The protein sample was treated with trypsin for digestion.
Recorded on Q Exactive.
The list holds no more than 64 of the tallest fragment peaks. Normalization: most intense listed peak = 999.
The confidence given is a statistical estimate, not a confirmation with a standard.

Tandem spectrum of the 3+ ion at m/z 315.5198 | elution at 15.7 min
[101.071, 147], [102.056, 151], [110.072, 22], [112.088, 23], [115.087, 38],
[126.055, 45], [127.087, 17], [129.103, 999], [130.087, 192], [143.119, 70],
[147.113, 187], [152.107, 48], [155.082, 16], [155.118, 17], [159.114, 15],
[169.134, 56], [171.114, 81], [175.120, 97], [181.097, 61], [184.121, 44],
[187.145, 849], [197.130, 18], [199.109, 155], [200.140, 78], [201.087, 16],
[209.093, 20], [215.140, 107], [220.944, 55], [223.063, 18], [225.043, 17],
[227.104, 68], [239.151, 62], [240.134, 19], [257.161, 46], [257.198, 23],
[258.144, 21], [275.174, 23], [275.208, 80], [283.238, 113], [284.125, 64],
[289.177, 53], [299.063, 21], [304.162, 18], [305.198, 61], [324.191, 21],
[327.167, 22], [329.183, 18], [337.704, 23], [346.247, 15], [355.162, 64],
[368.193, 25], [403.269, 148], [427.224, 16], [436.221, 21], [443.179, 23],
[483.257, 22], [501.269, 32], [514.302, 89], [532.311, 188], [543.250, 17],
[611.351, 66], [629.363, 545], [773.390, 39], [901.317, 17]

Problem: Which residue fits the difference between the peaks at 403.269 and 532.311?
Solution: The peaks are 129.042 apart, matching glutamate (E) with residue mass 129.043.

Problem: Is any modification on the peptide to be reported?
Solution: Negative.

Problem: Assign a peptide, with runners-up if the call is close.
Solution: TLTPEGAKK
Confidence: 99%
Also possible: none in contention

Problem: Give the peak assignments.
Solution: 102.056 (imm E); 129.103 (y1-18); 130.087 (y1-17); 147.113 (y1); 171.114 (int(TP-28)); 181.097 (int(TP-18)); 187.145 (a2); 197.130 (b2-18); 199.109 (int(TP)); 200.140 (int(AK)); 209.093 (int(PE-18)); 215.140 (b2); 227.104 (int(PE)); 257.161 (int(GAK)); 257.198 (y2-18); 258.144 (y5-17^2); 275.208 (y2); 284.125 (int(PEG)); 346.247 (y3); 355.162 (int(PEGA)); 403.269 (y4); 483.257 (int(PEGAK)); 514.302 (y5-18); 532.311 (y5); 611.351 (y6-18); 629.363 (y6)

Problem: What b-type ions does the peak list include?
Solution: b2.

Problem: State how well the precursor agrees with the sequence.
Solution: The expected m/z is 315.5186, making the error +3.9 ppm.

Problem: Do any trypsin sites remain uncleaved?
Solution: 1, C-terminal to K8.